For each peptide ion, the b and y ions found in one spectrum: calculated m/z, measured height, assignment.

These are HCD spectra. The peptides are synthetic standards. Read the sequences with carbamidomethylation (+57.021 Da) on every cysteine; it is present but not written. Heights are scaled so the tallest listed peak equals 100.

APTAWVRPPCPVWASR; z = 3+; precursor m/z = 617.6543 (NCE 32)
169.097	14	b2
175.119	5	y1
270.145	10	b3
333.188	2	y3
341.182	4	b4
358.198	2	y6(2+)
488.772	3	b9(2+)
519.267	7	y4
527.261	1	b5
535.266	7	y9(2+)
613.317	17	y10(2+)
662.851	46	y11(2+)
715.389	10	y6
755.890	80	y12(2+)
791.409	78	y13(2+)
841.933	100	y14(2+)
879.484	2	b8
890.459	9	y15(2+)
972.472	1	y8
1069.525	14	y9

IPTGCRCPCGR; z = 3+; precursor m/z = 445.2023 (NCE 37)
175.119	16	y1
211.144	2	b2
232.140	4	y2
392.171	2	y3
403.181	1	y6(2+)
483.197	3	y7(2+)
489.224	20	y4
511.707	42	y8(2+)
562.231	100	y9(2+)
580.244	3	b10(2+)
610.758	46	y10(2+)
649.254	14	y5

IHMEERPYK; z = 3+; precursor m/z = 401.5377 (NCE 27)
147.113	11	y1
251.150	37	b2
282.169	2	y4(2+)
346.690	23	y5(2+)
382.191	6	b3
398.692	3	b6(2+)
407.229	6	y3
411.211	6	y6(2+)
447.219	3	b7(2+)
476.731	84	y7(2+)
511.233	5	b4
528.750	8	b8(2+)
545.261	100	y8(2+)
563.330	3	y4
692.373	15	y5
821.415	23	y6
952.456	11	y7

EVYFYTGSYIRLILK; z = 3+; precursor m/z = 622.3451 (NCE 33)
147.113	29	y1
229.118	24	b2
260.197	29	y2
531.837	24	y9(2+)
582.361	62	y10(2+)
642.466	5	y5
663.893	100	y11(2+)
737.427	48	y12(2+)
755.550	10	y6
818.958	33	y13(2+)
918.614	10	y7
1005.646	5	y8
1062.667	29	y9
1163.715	29	y10
1326.778	14	y11

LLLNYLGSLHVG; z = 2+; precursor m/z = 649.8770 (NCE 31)
175.108	2	y2
227.175	100	b2
312.167	33	y3
340.259	10	b3
425.251	6	y4
454.302	7	b4
512.283	8	y5
536.793	2	y10(2+)
562.827	2	b10(2+)
569.304	54	y6
593.335	2	y11(2+)
617.366	9	b5
682.388	47	y7
730.450	2	b6
845.452	30	y8
959.495	46	y9
1072.579	38	y10
1185.663	3	y11

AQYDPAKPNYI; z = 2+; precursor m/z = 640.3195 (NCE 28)
132.102	6	y1
200.103	100	b2
295.165	8	y2
363.166	10	b3
401.727	11	y7(2+)
478.193	9	b4
506.261	34	y4
574.772	4	b10(2+)
634.356	9	y5
646.283	3	b6
705.393	3	y6
774.378	4	b7
802.446	82	y7
917.473	23	y8
985.474	10	b9
1080.536	47	y9

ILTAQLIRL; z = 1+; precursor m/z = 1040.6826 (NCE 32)
227.175	5	b2
288.203	3	y2
328.223	6	b3
399.260	3	b4
401.287	3	y3
514.371	2	y4
527.319	19	b5
640.403	17	b6
642.430	1	y5
713.467	2	y6
753.487	2	b7
909.588	11	b8
927.599	100	y8